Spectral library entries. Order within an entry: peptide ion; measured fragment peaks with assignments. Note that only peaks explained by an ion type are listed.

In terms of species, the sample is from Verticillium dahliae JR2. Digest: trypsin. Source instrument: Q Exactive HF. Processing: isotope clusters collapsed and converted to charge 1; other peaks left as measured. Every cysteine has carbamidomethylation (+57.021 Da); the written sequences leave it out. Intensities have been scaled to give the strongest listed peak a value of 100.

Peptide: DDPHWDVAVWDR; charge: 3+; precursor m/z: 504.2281
110.071;15 [Imm-H]
159.092;20 [Imm-W]
175.119;45 [y1]
203.066;4 [a2]
231.060;6 [b2]
290.145;9 [y2]
459.200;7 [y3-NH3]
465.168;6 [b4]
476.226;100 [y3]
536.227;45 [internal DPHW]
575.293;64 [y4]
646.334;27 [y5]
766.280;15 [b6]
860.423;4 [y7]
865.350;9 [b7]
936.379;12 [b8]
1046.496;6 [y8]
Estimated confidence: 0.99

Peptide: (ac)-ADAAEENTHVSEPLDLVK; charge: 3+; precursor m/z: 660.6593
147.113;36 [y1]
159.076;34 [internal DA-CO]
187.072;29 [internal DA]
201.088;32 [a2]
201.124;8 [internal LD-CO]
229.082;100 [b2]
229.119;11 [internal LD]
246.182;25 [y2]
258.108;8 [internal DAA]
272.124;40 [a3]
300.119;93 [b3]
326.172;48 [internal PLD]
359.265;11 [y3]
371.154;14 [b4]
474.297;10 [y4]
568.816;10 [y10²⁺]
684.431;43 [y6]
796.387;7 [y14-H2O²⁺]
805.401;12 [y14²⁺]
900.500;73 [y8]
999.568;41 [y9]
1136.625;11 [y10]
Estimated confidence: 0.99

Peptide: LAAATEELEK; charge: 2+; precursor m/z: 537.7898
84.045;7 [Imm-E-H2O]
84.082;13 [Imm-K-NH3]
86.097;100 [Imm-L/I]
102.056;6 [Imm-E]
129.102;20 [y1-H2O]
130.087;6 [y1-NH3]
147.113;9 [y1]
157.134;29 [a2]
185.129;26 [b2]
256.165;9 [b3]
360.142;2 [internal TEE]
389.241;5 [y3]
518.288;2 [y4]
647.328;3 [y5]
748.373;11 [y6]
819.410;10 [y7]
890.446;26 [y8]
961.494;11 [y9]
Estimated confidence: 0.99